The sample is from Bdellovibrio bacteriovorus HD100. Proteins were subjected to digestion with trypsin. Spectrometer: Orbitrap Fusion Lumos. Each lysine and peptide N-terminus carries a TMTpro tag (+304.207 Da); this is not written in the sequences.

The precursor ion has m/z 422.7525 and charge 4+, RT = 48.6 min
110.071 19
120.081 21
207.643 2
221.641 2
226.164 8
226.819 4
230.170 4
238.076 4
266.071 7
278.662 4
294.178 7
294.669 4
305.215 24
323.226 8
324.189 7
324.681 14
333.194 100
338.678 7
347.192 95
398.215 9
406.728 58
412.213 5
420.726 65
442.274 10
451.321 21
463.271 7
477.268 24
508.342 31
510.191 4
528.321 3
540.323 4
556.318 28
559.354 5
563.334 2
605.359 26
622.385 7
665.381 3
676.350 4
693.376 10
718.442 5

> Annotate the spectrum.
  451.321 y1
  226.164 y1^2
  508.342 y2
  622.385 y3
  442.274 b1
  221.641 b1^2
  556.318 b2
  278.662 b2^2
  693.376 b3
  347.192 b3^2
  420.726 b4^2
  477.268 b5^2
  605.359 y3-NH3
  718.442 y4-NH3
  676.350 b3-NH3
  338.678 b3-NH3^2
  412.213 b4-NH3^2
  528.321 a2
  665.381 a3
  563.334 p^3
  110.071 H immonium
  120.081 F immonium
  305.215 whole tag

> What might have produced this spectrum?
HNHFLLNGK (confidence 0.99)

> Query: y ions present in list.
y1, y2 and y3.

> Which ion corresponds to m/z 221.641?
The ion b1^2 accounts for m/z 221.641: the first residue (H), charge 2+.

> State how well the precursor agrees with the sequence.
By calculation the m/z is 422.7527, which means an error of -0.4 ppm.

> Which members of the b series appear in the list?
b1, b2, b3, b4 and b5.